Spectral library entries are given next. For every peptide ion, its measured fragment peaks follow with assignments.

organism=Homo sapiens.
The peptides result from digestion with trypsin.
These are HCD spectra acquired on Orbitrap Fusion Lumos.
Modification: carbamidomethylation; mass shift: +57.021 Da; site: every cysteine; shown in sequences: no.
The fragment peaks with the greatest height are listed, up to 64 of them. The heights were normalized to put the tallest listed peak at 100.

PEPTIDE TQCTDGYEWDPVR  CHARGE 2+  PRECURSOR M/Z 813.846
136.076 | 41% [imm. Y] / 141.066 | 13% / 143.081 | 32% /
143.118 | 19% / 145.097 | 13% / 155.081 | 37% /
159.092 | 18% [imm. W] / 169.097 | 13% / 171.076 | 96% /
175.119 | 47% [y1] / 178.225 | 28% / 185.092 | 18% /
186.087 | 32% / 187.072 | 16% / 195.076 | 23% /
197.128 | 14% / 211.107 | 13% / 212.103 | 24% [b2-H2O] /
226.118 | 25% / 230.114 | 55% [b2] / 232.141 | 13% /
240.097 | 13% / 240.134 | 14% / 242.113 | 25% /
242.150 | 13% / 258.109 | 14% / 268.130 | 16% /
283.140 | 13% / 284.161 | 15% / 300.118 | 13% /
371.240 | 100% [y3] / 411.200 | 21% / 486.267 | 19% [y4] /
597.235 | 16% / 672.353 | 16% [y5] / 716.384 | 13% /
718.376 | 13% / 750.390 | 20% / 780.393 | 13% /
796.348 | 15% / 801.388 | 25% [y6] / 872.427 | 13% /
874.887 | 16% / 898.428 | 13% / 904.466 | 15% /
910.473 | 22% / 922.472 | 13% / 923.390 | 15% /
952.460 | 18% / 964.451 | 13% [y7] / 968.461 | 15% /
998.491 | 15% / 1012.491 | 28% / 1021.475 | 63% [y8] /
1033.512 | 13% / 1066.511 | 14% / 1074.524 | 13% /
1083.548 | 14% / 1090.561 | 18% / 1136.500 | 45% [y9] /
1144.573 | 15% / 1237.550 | 51% [y10] / 1397.579 | 58% [y11] /
1398.581 | 69% [y11 iso1]
Assignment confidence: high